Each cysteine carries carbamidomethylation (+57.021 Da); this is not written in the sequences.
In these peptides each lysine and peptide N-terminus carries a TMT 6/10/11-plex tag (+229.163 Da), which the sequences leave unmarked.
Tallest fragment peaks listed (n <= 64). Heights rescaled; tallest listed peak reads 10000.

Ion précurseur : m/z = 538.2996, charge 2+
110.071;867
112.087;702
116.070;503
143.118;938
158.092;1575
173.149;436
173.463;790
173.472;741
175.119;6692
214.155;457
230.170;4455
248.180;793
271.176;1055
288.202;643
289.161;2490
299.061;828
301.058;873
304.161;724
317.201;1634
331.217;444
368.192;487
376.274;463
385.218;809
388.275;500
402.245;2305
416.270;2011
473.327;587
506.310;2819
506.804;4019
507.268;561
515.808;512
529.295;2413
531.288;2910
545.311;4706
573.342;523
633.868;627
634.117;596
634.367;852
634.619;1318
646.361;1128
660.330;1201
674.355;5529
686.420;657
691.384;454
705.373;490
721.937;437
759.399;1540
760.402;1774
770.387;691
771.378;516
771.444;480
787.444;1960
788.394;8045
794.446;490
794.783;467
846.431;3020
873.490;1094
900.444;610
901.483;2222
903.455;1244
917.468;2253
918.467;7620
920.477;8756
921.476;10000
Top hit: SVEENLR (prob. 0.99)
Modified residues: only the fixed ones; Share of listed intensity explained: 47%; Taxon: Chaetomium thermophilum; Residues the ladder does not order: none
Marked peaks: 788.394 b5; 175.119 y1; 674.355 b4; 545.311 b3; 230.170 tag ion; 531.288 y4; 529.295 parent-18^2; 402.245 y3; 901.483 b6; 416.270 b2; 760.402 a5; 317.201 b1; 158.092 y1-17; 759.399 y6; 660.330 y5; 646.361 a4; 873.490 a6; 271.176 y2-17; 385.218 y3-17; 112.087 imm(R-17); 770.387 b5-18; 288.202 y2; 771.378 b5-17; 388.275 a2

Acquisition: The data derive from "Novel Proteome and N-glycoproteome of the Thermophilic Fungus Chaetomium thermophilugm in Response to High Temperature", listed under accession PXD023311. Organism: Thermochaetoides thermophila. The sample: strain: CGMCC 3.17990; material: mycelium; medium: CCM medium; time: 3 days growth; temperature: 30, 50 and 55 °C mixed in one TMT set; fraction: 5. Enzymatic digestion was performed using trypsin. The instrument in this experiment was Q Exactive Plus; ions were fragmented by HCD.